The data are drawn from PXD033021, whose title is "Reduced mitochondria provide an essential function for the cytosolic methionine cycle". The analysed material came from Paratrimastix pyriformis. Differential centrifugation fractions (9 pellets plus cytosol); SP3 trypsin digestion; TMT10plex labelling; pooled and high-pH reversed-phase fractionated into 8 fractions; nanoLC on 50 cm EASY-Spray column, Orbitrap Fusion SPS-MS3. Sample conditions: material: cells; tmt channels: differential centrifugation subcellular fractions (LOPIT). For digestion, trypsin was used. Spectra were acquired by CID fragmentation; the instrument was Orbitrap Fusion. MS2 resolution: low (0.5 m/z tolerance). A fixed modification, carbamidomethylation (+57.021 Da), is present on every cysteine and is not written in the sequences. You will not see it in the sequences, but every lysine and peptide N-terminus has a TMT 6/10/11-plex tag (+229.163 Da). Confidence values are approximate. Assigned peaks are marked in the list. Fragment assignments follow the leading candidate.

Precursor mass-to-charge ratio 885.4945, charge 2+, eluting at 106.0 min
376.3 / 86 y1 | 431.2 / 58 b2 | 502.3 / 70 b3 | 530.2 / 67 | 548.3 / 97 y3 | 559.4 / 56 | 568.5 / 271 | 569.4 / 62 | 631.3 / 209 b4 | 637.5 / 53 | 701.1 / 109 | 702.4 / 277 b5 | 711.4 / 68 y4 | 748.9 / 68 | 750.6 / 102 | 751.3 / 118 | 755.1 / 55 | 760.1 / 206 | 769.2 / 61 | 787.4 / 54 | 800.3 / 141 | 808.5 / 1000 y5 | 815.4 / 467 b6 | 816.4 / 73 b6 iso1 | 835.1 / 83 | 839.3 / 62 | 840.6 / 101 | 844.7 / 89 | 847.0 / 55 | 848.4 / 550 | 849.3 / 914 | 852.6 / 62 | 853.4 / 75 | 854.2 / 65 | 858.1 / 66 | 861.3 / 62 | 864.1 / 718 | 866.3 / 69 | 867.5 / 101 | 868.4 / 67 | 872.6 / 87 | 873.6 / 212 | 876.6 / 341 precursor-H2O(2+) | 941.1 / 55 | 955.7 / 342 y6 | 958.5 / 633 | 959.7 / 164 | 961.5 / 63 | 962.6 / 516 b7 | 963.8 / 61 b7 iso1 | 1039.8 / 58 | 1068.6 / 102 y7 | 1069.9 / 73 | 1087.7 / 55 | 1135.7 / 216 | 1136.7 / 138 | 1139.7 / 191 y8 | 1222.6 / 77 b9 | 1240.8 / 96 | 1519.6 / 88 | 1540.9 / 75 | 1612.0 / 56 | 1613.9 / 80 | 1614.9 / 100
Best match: SNAEALFPYTAK
Match probability: 99%
PTMs: only the fixed ones
Elemental formula: C76[13C]8H130N16[15N]2O23
Precursor mass error: -1.2 ppm
Taxon: Paratrimastix pyriformis
Neutral mass: 1768.974 Da
Stretches of unproven order: S1-N2, T10-A11